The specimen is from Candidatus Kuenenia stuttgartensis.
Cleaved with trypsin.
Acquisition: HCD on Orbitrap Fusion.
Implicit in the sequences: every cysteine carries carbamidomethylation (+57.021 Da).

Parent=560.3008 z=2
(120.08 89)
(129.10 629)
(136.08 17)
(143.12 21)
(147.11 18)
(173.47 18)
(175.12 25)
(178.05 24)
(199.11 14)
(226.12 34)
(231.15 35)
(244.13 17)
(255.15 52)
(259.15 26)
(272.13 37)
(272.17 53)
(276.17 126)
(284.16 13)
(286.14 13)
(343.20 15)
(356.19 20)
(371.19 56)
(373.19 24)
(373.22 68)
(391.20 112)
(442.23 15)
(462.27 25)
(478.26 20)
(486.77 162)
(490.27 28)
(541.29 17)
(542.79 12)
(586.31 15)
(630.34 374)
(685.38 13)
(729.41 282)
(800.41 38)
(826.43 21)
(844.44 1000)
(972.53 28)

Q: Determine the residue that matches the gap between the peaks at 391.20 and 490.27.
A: The spacing comes out at 99.07. That corresponds to valine (V), residue mass 99.07.

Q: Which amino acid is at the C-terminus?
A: R, that is, arginine.

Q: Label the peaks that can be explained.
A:
- 175.12: y1 +R
- 272.17: y2 +P
- 373.22: y3 +T
- 630.34: y5 +AW
- 729.41: y6 +V
- 844.44: y7 +D
- 972.53: y8 +K
- 486.77: y8++
- 276.17: b2 +FK
- 391.20: b3 +D
- 490.27: b4 +V
- 255.15: y2-NH3
- 356.19: y3-NH3
- 541.29: y4-H2O
- 826.43: y7-H2O
- 478.26: y8-NH3++
- 259.15: b2-NH3
- 373.19: b3-H2O
- 462.27: a4
- 199.11: int. TP
- 244.13: int. KD
- 286.14: int. DVA
- 343.20: int. KDV
- 120.08: imm(F)

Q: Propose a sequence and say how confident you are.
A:
- FKDVAWTPR - 99%

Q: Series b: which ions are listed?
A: b2, b3 and b4.